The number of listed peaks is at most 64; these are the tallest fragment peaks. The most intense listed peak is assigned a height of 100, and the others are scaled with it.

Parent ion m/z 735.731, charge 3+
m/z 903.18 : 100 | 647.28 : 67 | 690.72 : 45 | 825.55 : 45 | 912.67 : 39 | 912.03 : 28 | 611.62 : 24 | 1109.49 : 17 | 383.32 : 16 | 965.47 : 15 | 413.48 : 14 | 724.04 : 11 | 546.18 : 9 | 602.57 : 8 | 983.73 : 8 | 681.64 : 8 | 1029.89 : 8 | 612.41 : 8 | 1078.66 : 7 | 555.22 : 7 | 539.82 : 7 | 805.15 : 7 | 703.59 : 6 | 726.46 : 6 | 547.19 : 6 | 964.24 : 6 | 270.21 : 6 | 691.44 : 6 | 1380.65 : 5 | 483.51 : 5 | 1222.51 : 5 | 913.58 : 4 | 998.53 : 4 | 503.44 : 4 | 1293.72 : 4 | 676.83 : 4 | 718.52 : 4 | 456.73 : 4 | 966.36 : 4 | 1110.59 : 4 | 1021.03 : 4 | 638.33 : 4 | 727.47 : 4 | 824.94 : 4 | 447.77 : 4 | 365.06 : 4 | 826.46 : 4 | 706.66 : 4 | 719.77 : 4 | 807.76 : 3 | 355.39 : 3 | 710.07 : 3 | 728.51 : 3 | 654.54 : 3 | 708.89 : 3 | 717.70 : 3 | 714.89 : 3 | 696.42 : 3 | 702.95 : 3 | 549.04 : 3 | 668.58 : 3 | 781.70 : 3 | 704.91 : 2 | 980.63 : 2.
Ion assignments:
503.44 y5
825.55 y8 +PPQ
413.48 y8++
912.67 y9 +S
983.73 y10 +A
549.04 y11++ +L
912.03 y19++
270.21 b3 +TPA
383.32 b4 +L
980.63 b11
1109.49 b12 +E
611.62 b13++ +L
1293.72 b14 +A
647.28 b14++
965.47 y10-H2O
903.18 y19-H2O++
546.18 b12-H2O++
690.72 b15++ or y14-H2O++
826.46 y8 iso1
913.58 y9 iso1
966.36 y10-H2O iso1
1110.59 b12 iso1
Suggested sequence: TPALPVN(+0.98)GGATELASPPQGSVLK
Reliability: highly likely, 85%
Next best: n/a
Formula: C97H161N25O33; Explained intensity: 70%; Bond coverage: 8 of 22; Residues the ladder does not order: T1-A3, P5-T11, P16-Q18, G19-K23

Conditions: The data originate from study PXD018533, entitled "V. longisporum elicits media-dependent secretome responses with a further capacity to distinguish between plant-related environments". Organism: Verticillium longisporum. The study compares the secreted proteins (exoproteome) of the vascular plant pathogen Verticillium longisporum grown in different media, including non-plant media, pectin-rich simulated xylem medium and xylem sap extracted from Brassica napus. Pre-grown mycelium was shifted into each medium for four days, and supernatant proteins were analysed by gel-based label-free LC-MS/MS. The sample: strain: Vl43; material: culture supernatant (exoproteome); medium: simulated xylem medium; time: 4 days in test medium after 4 days pre-culture. The peptides come from proteins digested with trypsin. Fragmentation was carried out by CID, with LTQ Orbitrap Velos as the instrument. Fragment m/z values are accurate only to about 0.5.